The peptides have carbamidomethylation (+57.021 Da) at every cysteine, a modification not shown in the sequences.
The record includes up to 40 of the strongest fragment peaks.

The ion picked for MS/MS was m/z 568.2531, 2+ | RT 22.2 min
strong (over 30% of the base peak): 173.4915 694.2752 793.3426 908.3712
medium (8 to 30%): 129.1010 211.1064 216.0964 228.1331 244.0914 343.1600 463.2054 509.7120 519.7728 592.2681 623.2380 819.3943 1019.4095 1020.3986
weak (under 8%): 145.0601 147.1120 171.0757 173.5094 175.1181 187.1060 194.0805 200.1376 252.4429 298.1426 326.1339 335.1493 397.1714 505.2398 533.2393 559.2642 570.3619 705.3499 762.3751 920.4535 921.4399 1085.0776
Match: VQDVACQCR
Estimated probability: 0.99
Modifications: only the fixed ones
Chemical formula: C43H74N16O16S2
Calculated monoisotopic mass: 1134.4910 Da
Matched intensity: 66%
Source protein: Stabilin-1 (Stab1, Q8R4Y4)
Location: 2302-2310
Species: Mus musculus
Observed mass: 1134.492 Da
Stretches of unproven order: V1-Q2
Explained peaks: {"y7+": 908.3712, "y5+": 694.2752, "y6+": 793.3426, "b3+": 343.1600, "b2+": 228.1331, "y4+": 623.2380, "y8-H2O++": 509.7120, "b2-NH3+": 211.1064, "internal-QD": 244.0914, "y8-NH3+": 1019.4095, "internal-QD-CO": 216.0964, "y3+": 463.2054, "y1+": 175.1181, "b3-NH3+": 326.1339, "y2+": 335.1493, "y6++": 397.1714, "a2+": 200.1376}

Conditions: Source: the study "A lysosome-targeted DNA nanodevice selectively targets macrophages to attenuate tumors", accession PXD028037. The specimen is from Mus musculus. The digestion used trypsin. Tandem mass spectra were obtained on Orbitrap Fusion Lumos by means of HCD fragmentation.